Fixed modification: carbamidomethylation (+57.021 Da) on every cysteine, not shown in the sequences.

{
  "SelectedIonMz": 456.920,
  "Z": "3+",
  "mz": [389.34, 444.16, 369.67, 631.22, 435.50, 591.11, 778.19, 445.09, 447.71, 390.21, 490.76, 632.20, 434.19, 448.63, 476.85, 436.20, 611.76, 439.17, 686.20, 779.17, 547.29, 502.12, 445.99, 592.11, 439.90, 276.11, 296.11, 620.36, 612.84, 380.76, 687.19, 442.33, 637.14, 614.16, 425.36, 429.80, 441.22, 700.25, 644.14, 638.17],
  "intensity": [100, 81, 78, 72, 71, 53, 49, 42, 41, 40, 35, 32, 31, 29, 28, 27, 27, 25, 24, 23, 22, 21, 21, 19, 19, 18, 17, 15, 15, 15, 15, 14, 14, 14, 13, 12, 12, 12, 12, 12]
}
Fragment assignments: y2 +EK 276.11 | y4 +LI 502.12 | y5 +E 631.22 | y6 +M[+15.9949] 778.19 | b4 444.16 | b5 +F 591.11 | b5++ 296.11 | b6++ +M[+15.9949] 369.67 | b7++ +E 434.19 | b8++ +L 490.76 | b9++ +I 547.29 | y3 or y6++ 389.34 | b10++ or y10-H2O++ 611.76 | b5 isotope 592.11 | y5 isotope 632.20 | y6 isotope 779.17
Rank 1: KTTLFM[+15.9949]ELIEK
P(correct): 99%
Modified residues: oxidation on M6; Calculated monoisotopic mass: 1367.7370 Da; Cleavages seen: 6 of 10; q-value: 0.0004; Protein match: Uncharacterized protein (KP509_26G047300, A0A8T2RKF7); Residues: 159-169; Protein's organism: Ceratopteris richardii; Observed mass: 1367.738 Da

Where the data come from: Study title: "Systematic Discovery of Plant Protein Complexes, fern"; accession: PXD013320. The sample comes from Ceratopteris richardii. Sample details: run type: fraction series; material: frond extract; extract: native extract, size exclusion chromatography. Digestion of the proteins employed trypsin. MS/MS acquired on Orbitrap Fusion. Fragment masses are of low resolution, good to about 0.5 m/z.